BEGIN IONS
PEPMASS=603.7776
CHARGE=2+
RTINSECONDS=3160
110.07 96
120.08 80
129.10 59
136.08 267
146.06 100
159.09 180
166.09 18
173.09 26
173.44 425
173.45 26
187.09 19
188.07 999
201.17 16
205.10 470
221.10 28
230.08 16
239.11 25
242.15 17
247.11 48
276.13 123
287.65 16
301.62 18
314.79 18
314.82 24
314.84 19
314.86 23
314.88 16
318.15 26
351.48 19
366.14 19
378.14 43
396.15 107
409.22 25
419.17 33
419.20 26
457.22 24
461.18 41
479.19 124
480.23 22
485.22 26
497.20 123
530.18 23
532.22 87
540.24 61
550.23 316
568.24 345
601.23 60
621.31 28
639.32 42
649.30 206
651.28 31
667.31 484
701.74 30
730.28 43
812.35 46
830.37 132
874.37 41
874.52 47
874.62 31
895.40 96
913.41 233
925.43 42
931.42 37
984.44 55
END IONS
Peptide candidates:
1. EEHTAVYTAW, probability 99%
Modifications: none
Elemental formula: C55H75N13O18
Monoisotopic mass: 1205.5353 Da
Mass error: +4.4 ppm
Cleavages seen: 7 of 9
Species: Homo sapiens
Precursor neutral mass: 1205.541 Da
Interpreted peaks:
  205.10 y1
  276.13 y2
  540.24 y4
  639.32 y5
  396.15 b3
  497.20 b4
  568.24 b5
  667.31 b6
  830.37 b7
  931.42 b8
  187.09 y1-H2O
  621.31 y5-H2O
  378.14 b3-H2O
  479.19 b4-H2O
  550.23 b5-H2O
  649.30 b6-H2O
  812.35 b7-H2O
  913.41 b8-H2O
  984.44 b9-H2O
  173.09 internal TA
  221.10 internal HT-H2O
  239.11 internal HT
  409.22 internal HTAV
  110.07 imm. H
  136.08 imm. Y
  159.09 imm. W

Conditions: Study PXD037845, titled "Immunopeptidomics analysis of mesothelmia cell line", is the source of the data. The sample derives from Homo sapiens. Protease digestion: not performed. Acquired on Orbitrap Fusion.